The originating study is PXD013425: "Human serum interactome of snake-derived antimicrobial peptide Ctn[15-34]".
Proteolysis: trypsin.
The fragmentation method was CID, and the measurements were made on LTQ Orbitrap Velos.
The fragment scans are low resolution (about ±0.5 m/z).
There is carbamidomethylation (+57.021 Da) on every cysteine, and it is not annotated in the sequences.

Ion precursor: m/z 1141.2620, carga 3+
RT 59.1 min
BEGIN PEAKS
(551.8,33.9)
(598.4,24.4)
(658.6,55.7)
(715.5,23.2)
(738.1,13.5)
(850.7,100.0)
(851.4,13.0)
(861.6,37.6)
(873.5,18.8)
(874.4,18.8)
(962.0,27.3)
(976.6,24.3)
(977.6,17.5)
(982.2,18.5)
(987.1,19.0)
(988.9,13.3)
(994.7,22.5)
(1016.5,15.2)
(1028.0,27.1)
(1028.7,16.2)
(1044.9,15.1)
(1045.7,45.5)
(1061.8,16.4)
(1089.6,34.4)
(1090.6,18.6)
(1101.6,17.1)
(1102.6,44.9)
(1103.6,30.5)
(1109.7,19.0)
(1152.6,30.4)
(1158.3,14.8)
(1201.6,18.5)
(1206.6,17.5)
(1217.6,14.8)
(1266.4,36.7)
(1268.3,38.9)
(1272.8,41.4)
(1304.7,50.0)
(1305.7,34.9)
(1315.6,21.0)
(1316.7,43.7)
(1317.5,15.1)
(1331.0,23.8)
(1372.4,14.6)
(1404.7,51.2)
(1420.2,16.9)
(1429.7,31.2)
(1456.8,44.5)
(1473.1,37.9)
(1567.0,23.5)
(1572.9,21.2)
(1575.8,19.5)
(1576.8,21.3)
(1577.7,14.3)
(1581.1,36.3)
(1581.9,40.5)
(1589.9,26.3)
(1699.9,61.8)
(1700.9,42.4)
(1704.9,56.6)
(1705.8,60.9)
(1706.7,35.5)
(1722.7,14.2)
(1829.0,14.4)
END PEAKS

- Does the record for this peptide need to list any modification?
  No, none.

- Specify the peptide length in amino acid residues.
  The peptide is 30 residues long.

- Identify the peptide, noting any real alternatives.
  QLVHHFEIDVDIFEPQGISKLDAQASFLPK (99%)

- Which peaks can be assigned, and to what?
  b5-NH3 = 598.4, y14(2+) = 738.1, y16(2+) = 850.7, y8 = 861.6, b7-H2O = 873.5, b7-NH3 = 874.4, y9 = 976.6, y9 iso1 = 977.6, y26(3+) = 982.2, y18(2+) = 988.9, y27(3+) = 1028.0, y19(2+) = 1044.9, y10 = 1089.6, y10 iso1 = 1090.6, b9-H2O = 1101.6, y20(2+) = 1102.6, b20-H2O(2+) = 1158.3, b10-NH3 = 1201.6, y11 = 1217.6, y23(2+) = 1266.4, y12 = 1304.7, y12 iso1 = 1305.7, b11-H2O = 1315.6, b23(2+) = 1316.7, y24(2+) = 1331.0, y25(2+) = 1404.7, b12-NH3 = 1429.7, y26(2+) = 1473.1, b13-H2O = 1575.8, b13-NH3 = 1576.8, b13-NH3 iso1 = 1577.7, b28(2+) = 1589.9, y16 = 1699.9, y16 iso1 = 1700.9, b14-H2O = 1704.9, b14-H2O iso1 = 1705.8, b14 = 1722.7, y17 = 1829.0